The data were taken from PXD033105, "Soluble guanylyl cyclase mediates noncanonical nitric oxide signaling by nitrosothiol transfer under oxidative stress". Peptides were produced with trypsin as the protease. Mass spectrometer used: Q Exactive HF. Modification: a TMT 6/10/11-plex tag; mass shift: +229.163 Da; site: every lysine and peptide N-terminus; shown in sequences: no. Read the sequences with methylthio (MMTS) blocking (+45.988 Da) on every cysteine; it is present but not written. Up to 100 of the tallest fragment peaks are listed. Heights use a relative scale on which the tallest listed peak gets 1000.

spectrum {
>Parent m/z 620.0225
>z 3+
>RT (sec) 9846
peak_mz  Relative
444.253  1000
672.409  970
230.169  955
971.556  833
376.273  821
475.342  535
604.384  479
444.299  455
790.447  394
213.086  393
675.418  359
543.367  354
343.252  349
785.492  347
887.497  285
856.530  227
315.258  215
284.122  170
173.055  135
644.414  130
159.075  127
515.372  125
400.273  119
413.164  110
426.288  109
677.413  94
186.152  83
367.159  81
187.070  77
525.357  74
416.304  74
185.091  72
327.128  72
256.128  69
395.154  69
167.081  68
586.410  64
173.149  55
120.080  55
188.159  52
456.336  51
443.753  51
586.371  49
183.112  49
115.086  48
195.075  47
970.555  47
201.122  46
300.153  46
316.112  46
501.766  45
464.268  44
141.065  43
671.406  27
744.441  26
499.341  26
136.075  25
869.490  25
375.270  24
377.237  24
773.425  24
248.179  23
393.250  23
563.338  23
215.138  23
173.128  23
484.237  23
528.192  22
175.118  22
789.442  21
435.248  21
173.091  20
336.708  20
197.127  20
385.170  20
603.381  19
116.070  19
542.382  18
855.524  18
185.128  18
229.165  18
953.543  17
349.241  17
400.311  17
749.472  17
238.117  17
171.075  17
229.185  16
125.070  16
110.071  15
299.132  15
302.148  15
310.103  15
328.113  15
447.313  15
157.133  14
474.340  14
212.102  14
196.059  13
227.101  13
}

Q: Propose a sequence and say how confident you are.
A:
- LTVELADPDAEVK (0.99)

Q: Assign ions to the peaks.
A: y1 at 376.273, y2 at 475.342, y3 at 604.384, y4 at 675.418, y5 at 790.447, y6 at 887.497, y6++ at 444.253, y7++ at 501.766, b1 at 343.252, b2 at 444.299, b3 at 543.367, b4 at 672.409, b5 at 785.492, b6 at 856.530, b7 at 971.556, y3-H2O at 586.371, y5-NH3 at 773.425, y6-H2O at 869.490, y6-H2O++ at 435.248, b2-H2O at 426.288, b3-H2O at 525.357, b7-H2O at 953.543, a1 at 315.258, a2 at 416.304, a3 at 515.372, a4 at 644.414, int. LA-CO at 157.133, int. AD-CO at 159.075, int. TV-CO at 173.128, int. TV-H2O at 183.112, int. DP-CO at 185.091, int. LA at 185.128, int. AD at 187.070, int. TV at 201.122, int. DP at 213.086, int. ADP at 284.122, int. LAD at 300.153, int. DAE at 316.112, int. DPD at 328.113, int. PDAE at 413.164, whole tag at 230.169

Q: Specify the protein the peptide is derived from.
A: Myosin-binding protein C, cardiac-type (Mybpc3, O70468, Mus musculus), residues 379 to 391; it is shared, with other genes numbering 1.